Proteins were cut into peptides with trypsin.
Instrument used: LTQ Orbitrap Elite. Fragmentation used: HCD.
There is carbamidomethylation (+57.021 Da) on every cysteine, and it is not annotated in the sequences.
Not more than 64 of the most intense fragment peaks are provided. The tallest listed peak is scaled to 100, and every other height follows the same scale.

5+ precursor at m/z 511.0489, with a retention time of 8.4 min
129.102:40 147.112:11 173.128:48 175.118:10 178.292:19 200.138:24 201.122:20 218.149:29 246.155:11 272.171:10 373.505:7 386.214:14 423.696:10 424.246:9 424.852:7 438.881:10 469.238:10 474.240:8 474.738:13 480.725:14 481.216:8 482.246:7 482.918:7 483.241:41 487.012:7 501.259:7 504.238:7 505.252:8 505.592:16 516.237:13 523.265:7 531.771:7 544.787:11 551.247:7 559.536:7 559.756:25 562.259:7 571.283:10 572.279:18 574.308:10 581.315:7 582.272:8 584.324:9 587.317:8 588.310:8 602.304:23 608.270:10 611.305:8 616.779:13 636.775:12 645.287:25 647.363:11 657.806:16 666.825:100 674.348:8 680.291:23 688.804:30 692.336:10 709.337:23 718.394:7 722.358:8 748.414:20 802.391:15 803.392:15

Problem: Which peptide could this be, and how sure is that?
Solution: NIHDNKVSGPLSGNSANHHADNPR 99%

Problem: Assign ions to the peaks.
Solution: {"483.241": "b9++", "688.804": "y13++", "559.756": "y10++", "645.287": "y12++", "200.138": "a2+", "680.291": "y13-NH3++", "709.337": "y6+", "572.279": "y5+", "386.214": "y3+", "480.725": "y8++", "516.237": "y9++", "616.779": "y11++", "636.775": "y12-NH3++", "469.238": "PLSGN internal", "423.696": "y7++", "272.171": "y2+", "608.270": "y11-NH3++", "175.118": "y1+", "722.358": "b6+", "474.240": "b9-H2O++", "588.310": "b11++", "551.247": "y10-NH3++", "373.505": "y10+++", "531.771": "b10++"}

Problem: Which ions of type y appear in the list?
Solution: y1, y2, y3, y5, y6, y7, y8, y9, y10, y11, y12 and y13.

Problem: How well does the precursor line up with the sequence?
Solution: Against the calculated m/z of 511.0487, the error is +0.4 ppm.

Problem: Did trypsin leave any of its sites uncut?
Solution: 1 found, after K6.